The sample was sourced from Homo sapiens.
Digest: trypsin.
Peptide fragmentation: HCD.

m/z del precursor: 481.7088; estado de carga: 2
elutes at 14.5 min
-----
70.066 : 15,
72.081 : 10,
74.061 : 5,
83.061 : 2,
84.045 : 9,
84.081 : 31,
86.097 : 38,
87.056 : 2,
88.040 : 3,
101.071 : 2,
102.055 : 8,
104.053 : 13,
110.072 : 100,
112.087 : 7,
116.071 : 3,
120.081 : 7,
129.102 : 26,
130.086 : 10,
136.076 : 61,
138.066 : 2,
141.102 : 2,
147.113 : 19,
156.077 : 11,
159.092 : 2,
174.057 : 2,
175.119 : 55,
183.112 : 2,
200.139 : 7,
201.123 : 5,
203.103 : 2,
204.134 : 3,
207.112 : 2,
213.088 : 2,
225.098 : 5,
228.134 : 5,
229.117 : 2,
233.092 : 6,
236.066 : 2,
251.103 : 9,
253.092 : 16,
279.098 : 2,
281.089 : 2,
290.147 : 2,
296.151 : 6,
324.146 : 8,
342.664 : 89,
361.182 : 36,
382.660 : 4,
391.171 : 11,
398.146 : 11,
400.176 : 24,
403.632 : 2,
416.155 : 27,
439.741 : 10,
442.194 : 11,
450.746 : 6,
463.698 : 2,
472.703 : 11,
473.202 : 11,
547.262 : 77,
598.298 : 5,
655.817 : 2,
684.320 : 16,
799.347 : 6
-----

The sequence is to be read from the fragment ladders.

Precursor neutral mass is 961.403 Da (m/z 481.7088, charge state 2+).

Starting from water plus a proton (19.018), the y series reads from the C-terminus:
y1 175.119: +156.101 = R
y2 290.147: +115.028 = D
y3 361.182: +71.035 = A
y4 547.262: +186.080 = W
y5 684.320: +137.058 = H
y6 799.347: +115.027 = D
From the last y ion up to MH+: 163.06 = Y

b series, read from the N-terminus, beginning at a proton (1.007):
b2 279.098: +278.091 = a gap consistent with D + Y, or F + M, or M + M(+15.99)
b3 416.155: +137.057 = H

For the matched peptide, YDHWADR, the calculated mass is 961.404 Da.

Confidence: 99%
Matched peaks: 88.04 -> D immonium, 110.07 -> H immonium, 112.09 -> R-NH3 immonium, 136.08 -> Y immonium, 159.09 -> W immonium, 175.12 -> y_1, 225.10 -> int. DH-CO, 251.10 -> a_2, 253.09 -> int. DH, 279.10 -> b_2, 290.15 -> y_2, 296.15 -> int. HW-CO, 324.15 -> int. HW, 342.66 -> y_5++, 361.18 -> y_3, 391.17 -> y_6-H2O++, 398.15 -> b_3-H2O, 400.18 -> y_6++, 416.16 -> b_3, 472.70 -> precursor-H2O++, 473.20 -> precursor-H2O++ M+1, 547.26 -> y_4, 684.32 -> y_5, 799.35 -> y_6